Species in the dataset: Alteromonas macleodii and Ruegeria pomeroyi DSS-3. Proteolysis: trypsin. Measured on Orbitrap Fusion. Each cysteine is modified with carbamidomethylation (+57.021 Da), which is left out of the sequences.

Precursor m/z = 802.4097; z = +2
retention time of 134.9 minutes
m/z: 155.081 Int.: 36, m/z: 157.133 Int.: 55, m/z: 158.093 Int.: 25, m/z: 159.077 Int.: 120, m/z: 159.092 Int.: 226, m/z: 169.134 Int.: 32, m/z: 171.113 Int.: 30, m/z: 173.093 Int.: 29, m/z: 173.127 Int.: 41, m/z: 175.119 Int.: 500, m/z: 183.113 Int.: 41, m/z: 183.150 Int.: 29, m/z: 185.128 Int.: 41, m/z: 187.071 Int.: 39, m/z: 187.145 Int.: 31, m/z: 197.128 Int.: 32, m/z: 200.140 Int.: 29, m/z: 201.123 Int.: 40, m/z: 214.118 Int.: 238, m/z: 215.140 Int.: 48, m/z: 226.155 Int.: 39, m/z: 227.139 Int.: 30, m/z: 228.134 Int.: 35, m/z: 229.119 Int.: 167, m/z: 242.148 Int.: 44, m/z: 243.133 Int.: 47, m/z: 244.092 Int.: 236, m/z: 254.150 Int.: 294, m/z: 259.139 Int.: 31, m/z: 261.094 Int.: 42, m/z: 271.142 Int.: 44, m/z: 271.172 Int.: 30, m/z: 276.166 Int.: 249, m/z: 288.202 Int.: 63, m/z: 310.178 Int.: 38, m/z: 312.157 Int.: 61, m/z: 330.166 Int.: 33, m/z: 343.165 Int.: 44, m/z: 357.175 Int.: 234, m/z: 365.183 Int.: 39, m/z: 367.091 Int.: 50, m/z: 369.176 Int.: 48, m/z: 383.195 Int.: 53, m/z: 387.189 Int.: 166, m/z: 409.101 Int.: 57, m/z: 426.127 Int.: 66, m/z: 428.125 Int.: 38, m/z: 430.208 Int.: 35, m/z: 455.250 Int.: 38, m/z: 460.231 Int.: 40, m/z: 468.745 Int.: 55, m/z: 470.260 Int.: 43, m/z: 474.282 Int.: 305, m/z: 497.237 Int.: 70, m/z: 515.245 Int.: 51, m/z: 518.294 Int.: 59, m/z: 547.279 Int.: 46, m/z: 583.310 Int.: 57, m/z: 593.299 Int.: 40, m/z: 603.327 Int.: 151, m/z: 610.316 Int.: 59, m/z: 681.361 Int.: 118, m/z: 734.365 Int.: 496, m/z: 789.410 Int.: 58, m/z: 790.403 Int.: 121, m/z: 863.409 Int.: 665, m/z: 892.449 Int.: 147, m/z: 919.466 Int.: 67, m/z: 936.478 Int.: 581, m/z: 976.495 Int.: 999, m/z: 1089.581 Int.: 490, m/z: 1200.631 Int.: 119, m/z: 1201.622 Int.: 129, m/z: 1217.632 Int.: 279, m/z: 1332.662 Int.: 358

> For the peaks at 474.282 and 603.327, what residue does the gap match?
Observed 129.045, residue mass 129.043, matched to glutamate (E).

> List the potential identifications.
1. GTIDQLLEMEWIR - very high

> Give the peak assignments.
- 175.119: y(1)
- 288.202: y(2)
- 474.282: y(3)
- 603.327: y(4)
- 734.365: y(5)
- 863.409: y(6)
- 976.495: y(7)
- 1089.581: y(8)
- 1217.632: y(9)
- 1332.662: y(10)
- 159.077: b(2)
- 387.189: b(4)
- 515.245: b(5)
- 158.093: y(1)-NH3
- 271.172: y(2)-NH3
- 254.150: b(3)-H2O
- 369.176: b(4)-H2O
- 497.237: b(5)-H2O
- 610.316: b(6)-H2O
- 187.145: internal TI-CO
- 197.128: internal TI-H2O
- 201.123: internal ID-CO
- 215.140: internal TI
- 229.119: internal ID
- 242.148: internal QL
- 243.133: internal LE
- 244.092: internal DQ
- 312.157: internal TID-H2O
- 330.166: internal TID
- 357.175: internal IDQ
- 470.260: internal IDQL
- 159.092: imm W

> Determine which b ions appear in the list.
b2, b4 and b5.

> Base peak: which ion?
m/z 976.495 is identified as y(7), representing the last 7 residues (LEMEWIR), charge 1+.

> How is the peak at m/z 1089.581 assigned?
m/z 1089.581 is assigned as y(8), that is, the last 8 residues (LLEMEWIR), charge 1+.

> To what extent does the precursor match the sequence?
Calc. m/z 802.4111, error -1.7 ppm.